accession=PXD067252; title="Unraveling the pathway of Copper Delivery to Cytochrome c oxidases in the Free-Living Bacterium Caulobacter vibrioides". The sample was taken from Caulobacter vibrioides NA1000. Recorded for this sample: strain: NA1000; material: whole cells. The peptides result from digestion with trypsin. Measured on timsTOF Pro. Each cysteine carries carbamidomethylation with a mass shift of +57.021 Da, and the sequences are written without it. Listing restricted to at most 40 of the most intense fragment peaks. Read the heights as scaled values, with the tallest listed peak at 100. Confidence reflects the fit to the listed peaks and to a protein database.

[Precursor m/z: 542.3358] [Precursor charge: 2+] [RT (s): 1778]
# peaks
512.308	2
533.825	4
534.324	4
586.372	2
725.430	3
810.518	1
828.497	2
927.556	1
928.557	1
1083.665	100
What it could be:
#1 RVLEGLGLAR (prob. 90%)
Calculated mass: 1082.6560 Da; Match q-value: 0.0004; Protein: RNA-binding protein, YlxR family (CCNA_00042, A0A0H3C2L2); Neutral mass: 1082.657 Da; Order not shown by the fragments: L3-E4, G5-G7, L8-R10
Explained peaks:
* 533.825 = precursor-NH3++
* 534.324 = precursor-NH3++ isotope
* 586.372 = y(6)+
* 725.430 = b(7)+
* 828.497 = y(8)+
* 927.556 = y(9)+
* 928.557 = y(9)+ isotope
* 1083.665 = precursor+